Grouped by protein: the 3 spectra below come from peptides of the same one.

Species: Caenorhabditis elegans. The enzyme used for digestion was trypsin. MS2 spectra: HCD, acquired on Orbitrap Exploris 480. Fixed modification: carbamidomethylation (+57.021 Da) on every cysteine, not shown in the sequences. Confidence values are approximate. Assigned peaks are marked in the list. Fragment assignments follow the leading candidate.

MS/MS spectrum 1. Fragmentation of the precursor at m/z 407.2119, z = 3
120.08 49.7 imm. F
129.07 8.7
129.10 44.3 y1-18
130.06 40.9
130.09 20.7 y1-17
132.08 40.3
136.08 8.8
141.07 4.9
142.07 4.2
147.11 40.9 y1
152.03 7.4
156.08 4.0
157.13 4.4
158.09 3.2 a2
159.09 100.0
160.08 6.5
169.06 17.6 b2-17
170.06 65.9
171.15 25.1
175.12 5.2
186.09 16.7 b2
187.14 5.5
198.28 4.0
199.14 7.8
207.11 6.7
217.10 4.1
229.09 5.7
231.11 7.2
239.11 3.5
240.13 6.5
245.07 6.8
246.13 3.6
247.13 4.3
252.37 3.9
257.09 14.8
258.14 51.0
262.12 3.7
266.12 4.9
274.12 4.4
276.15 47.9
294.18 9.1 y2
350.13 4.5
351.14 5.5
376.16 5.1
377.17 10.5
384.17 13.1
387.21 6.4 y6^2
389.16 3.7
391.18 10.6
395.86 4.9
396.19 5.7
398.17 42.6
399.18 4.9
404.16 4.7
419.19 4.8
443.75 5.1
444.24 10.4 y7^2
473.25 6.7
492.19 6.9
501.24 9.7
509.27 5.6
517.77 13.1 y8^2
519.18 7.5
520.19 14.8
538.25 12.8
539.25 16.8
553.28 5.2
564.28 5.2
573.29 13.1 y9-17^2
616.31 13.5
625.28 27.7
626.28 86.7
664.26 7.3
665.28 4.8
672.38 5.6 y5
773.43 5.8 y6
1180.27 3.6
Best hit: GQFNTHQLFK [almost certain]

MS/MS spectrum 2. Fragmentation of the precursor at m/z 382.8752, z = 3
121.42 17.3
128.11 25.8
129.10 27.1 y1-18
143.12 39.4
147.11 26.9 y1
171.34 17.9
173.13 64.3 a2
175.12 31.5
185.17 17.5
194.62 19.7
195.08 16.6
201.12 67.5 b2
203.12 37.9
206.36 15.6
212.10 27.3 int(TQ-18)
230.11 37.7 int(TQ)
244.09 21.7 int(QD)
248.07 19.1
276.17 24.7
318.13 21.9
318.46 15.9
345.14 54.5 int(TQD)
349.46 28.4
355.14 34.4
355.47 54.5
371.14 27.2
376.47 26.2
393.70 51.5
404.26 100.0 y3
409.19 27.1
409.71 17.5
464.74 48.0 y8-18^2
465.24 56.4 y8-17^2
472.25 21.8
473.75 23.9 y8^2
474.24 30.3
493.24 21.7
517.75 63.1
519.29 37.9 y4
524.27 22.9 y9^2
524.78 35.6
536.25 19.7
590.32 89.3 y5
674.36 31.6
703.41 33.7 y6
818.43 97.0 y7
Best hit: VTQDIADTRK [almost certain]

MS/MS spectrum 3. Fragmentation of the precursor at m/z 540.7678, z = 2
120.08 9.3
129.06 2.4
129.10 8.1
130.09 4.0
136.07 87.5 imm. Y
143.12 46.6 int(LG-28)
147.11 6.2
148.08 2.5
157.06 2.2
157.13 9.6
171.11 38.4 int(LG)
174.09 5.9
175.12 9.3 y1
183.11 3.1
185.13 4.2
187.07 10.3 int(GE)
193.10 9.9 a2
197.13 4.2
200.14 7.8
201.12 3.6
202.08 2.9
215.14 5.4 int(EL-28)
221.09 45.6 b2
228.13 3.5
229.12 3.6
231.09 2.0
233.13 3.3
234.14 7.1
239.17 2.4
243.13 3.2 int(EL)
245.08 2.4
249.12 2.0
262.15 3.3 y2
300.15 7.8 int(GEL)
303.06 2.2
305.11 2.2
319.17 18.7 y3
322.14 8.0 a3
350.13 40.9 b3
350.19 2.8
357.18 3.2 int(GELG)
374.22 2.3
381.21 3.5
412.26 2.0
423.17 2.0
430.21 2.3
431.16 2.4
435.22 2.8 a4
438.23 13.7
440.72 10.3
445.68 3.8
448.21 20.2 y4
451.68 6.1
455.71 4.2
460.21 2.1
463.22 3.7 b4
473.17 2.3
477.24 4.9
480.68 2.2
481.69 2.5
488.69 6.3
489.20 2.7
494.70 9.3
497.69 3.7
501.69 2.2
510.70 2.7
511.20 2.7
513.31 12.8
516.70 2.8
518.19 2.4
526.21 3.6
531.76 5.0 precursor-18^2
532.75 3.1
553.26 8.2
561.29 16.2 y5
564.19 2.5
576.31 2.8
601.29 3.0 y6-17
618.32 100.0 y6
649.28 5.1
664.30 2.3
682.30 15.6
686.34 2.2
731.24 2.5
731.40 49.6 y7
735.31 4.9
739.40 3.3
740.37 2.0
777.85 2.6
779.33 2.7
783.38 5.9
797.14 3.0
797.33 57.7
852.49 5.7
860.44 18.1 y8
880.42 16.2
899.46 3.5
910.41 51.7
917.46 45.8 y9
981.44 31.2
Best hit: YGELGLEGSR [almost certain]

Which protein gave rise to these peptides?
glutamate synthase (NADH) (CELE_W07E11.1, K8F7V7).